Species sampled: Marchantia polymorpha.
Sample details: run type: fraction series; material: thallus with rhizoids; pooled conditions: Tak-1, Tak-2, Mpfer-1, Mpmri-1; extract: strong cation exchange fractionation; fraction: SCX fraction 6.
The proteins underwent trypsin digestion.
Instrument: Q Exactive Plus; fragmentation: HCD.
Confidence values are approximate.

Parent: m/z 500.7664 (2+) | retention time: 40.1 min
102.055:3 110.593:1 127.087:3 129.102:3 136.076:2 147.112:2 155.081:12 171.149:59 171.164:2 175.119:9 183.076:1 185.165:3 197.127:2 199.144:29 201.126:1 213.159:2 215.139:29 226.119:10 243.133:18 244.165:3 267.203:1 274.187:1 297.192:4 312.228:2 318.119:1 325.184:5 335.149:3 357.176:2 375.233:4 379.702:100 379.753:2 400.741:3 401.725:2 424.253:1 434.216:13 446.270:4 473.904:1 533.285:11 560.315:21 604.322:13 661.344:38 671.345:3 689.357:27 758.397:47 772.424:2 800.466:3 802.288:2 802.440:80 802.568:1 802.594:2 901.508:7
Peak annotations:
- y1 +R, 175.119
- y2 +C(+57.02), 335.149
- y3 +V, 434.216
- y4 +V, 533.285
- y5 +A, 604.322
- y6 +G, 661.344
- y7 +P, 758.397
- y7²⁺, 379.702
- b2 +LE, 243.133
- y2-NH3, 318.119
- a2, 215.139
- internal-PG-CO, 127.087
- internal-PG, 155.081
- internal-PGA, 226.119
- internal-PGAV, 325.184
- internal-PGAVV, 424.253
- Imm-E, 102.055
Matches:
  LEPGAVVC(+57.02)R	firm, 99%
PTMs: carbamidomethylation on C8 | Formula: C42H73N13O13S | Cleavages seen: 7 of 8 | Protein match: Selenoprotein O (AXG93_4776s1120, A0A176VSA8) | Location: 317-325 | Precursor neutral mass: 999.518 Da | Stretches of unproven order: L1-E2
Probable second peptide in the scan: VVLENATVR, charge 2, m/z 500.79; its peaks: b2 199.144, y2 274.187, b3 312.228, y3 375.233, y4 446.270, y5 560.315, y6 689.357, y7 802.440, y8 901.508